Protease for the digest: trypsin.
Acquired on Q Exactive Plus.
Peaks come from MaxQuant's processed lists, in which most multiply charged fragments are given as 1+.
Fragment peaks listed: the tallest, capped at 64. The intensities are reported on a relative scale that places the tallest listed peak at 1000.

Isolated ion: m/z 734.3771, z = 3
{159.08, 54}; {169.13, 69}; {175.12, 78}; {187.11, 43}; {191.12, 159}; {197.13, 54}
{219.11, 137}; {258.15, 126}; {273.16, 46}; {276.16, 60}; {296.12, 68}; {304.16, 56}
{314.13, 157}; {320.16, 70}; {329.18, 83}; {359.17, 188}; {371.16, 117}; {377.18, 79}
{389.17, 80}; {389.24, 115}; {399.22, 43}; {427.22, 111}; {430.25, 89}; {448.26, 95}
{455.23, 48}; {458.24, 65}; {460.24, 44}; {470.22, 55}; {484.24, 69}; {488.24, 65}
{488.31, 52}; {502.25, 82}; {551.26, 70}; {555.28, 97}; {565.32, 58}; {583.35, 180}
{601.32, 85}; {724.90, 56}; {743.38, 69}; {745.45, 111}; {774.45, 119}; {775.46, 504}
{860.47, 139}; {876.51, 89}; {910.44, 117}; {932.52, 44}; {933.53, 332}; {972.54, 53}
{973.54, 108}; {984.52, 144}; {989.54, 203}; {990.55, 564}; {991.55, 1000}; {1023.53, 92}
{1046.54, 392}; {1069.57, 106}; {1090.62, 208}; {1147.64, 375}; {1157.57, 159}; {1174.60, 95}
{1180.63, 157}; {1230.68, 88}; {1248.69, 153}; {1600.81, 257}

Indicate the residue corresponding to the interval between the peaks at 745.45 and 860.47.
Observed 115.02, residue mass 115.03, matched to aspartate (D).

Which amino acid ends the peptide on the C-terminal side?
Lysine (K).

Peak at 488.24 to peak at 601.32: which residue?
They sit 113.08 apart, and that matches leucine or isoleucine (L/I) (residue mass 113.08).

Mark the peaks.
276.16,y_2+ +EK
389.24,y_3+ +I
488.31,y_4+ +V
745.45,y_7+ +GSL
860.47,y_8+ +D
1046.54,y_10+ +GE
1174.60,y_11+ +Q
1600.81,y_15+
187.11,b_2+ +VS
389.17,b_4+ +DS
488.24,b_5+ +V
601.32,b_6+ +L
258.15,y_2-H2O+
1157.57,y_11-NH3+
743.38,y_14-H2O++
371.16,b_4-H2O+
470.22,b_5-H2O+
460.24,a_5+
296.12,internal PSE-H2O
314.13,internal PSE
427.22,internal LPSE
555.28,internal PSEIQ

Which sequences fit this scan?
VSDSVLPSEIQGEDGSLVIEK (prob. 99%)

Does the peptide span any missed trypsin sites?
None present.

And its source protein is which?
Gfo/Idh/MocA family oxidoreductase (HWQ14_08135, A0A7H8UCR8), residues 231 to 251; the same sequence is also encoded elsewhere (other genes: 1).

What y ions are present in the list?
y2, y3, y4, y7, y8, y10, y11 and y15.